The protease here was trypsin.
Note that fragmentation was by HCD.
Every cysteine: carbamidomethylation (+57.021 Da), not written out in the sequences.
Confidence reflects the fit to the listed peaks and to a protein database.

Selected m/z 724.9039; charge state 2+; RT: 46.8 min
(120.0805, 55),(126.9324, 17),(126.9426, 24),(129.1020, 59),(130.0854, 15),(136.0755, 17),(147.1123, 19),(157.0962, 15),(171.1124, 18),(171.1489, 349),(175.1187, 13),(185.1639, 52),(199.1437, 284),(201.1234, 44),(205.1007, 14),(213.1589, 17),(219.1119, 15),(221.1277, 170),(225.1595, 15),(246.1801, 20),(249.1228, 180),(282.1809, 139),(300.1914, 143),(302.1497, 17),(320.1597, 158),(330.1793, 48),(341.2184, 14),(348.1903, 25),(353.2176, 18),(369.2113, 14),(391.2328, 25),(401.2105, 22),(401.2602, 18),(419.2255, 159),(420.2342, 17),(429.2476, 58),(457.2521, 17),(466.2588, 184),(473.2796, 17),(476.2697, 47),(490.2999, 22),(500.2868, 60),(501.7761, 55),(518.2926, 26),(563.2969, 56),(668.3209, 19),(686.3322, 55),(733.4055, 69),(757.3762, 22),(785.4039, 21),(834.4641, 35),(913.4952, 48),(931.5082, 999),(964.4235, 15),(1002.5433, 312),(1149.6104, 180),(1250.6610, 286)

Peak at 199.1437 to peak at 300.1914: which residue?
The difference is 101.0477, which corresponds to threonine (T), residue mass 101.0477.

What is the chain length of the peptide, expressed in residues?
Its length is 14 residues.

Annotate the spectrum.
931.5082 y9, 171.1489 a2, 1002.5433 y10, 1250.6610 y12, 199.1437 b2, 466.2588 y9++, 249.1228 internal-TF, 1149.6104 y11, 221.1277 internal-TF-CO, 419.2255 internal-VTFA, 320.1597 internal-TFA, 300.1914 b3, 282.1809 b3-H2O, 733.4055 y7, 500.2868 b5-H2O, 129.1020 y1-H2O, 429.2476 b4-H2O, 563.2969 y5, 501.7761 y10++, 120.0805 immonium F, 330.1793 internal-VTF-H2O, 913.4952 y9-H2O, 476.2697 y4, 201.1234 internal-VT, 518.2926 b5, 348.1903 internal-VTF, 490.2999 a5, 246.1801 y2, 147.1123 y1, 171.1124 internal-GL, 302.1497 internal-TFA-H2O, 457.2521 y9-H2O++, 219.1119 internal-FA, 130.0854 y1-NH3, 369.2113 internal-PTGL

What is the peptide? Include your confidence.
VVTFAPTGLSTEVK
Match probability: 0.99